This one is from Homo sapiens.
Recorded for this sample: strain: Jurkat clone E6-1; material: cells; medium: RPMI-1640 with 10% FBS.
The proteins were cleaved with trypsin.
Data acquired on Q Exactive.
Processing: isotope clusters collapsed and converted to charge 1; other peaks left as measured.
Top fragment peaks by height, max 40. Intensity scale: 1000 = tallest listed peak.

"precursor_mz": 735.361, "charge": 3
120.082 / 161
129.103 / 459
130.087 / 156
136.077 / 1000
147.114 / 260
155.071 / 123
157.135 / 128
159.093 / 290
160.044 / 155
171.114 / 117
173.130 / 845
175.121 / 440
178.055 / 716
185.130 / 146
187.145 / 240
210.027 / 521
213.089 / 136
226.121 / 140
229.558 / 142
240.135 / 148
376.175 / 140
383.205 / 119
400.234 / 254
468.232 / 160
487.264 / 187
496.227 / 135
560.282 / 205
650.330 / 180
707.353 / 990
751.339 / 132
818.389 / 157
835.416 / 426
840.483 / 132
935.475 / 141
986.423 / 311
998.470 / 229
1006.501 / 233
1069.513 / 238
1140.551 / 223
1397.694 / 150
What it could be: {"SIPTSPSHGSIAAYQGYSPQR": "confident"}
Chemical formula: C96H146N28O32; Calculated monoisotopic mass: 2203.0658 Da; Intensity explained: 53%; Backbone bonds with an ion: 10 of 20; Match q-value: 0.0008; Organism: Homo sapiens; Precursor neutral mass: 2203.061 Da; Peptide ends: one end was not made by the enzyme; Residues whose order the peaks leave open: S1-H8, G9-I11, P19-Q20
Interpreted peaks:
136.08,Imm-Y
157.14,internal-IA-CO
173.13,a_2
175.12,y_1
185.13,internal-IA
226.12,internal-PQ
383.21,y_3-NH3
400.23,y_3
487.26,y_4
650.33,y_5
707.35,y_6
818.39,y_7-NH3
835.42,y_7
998.47,y_8
1069.51,y_9
1140.55,y_10
1397.69,y_13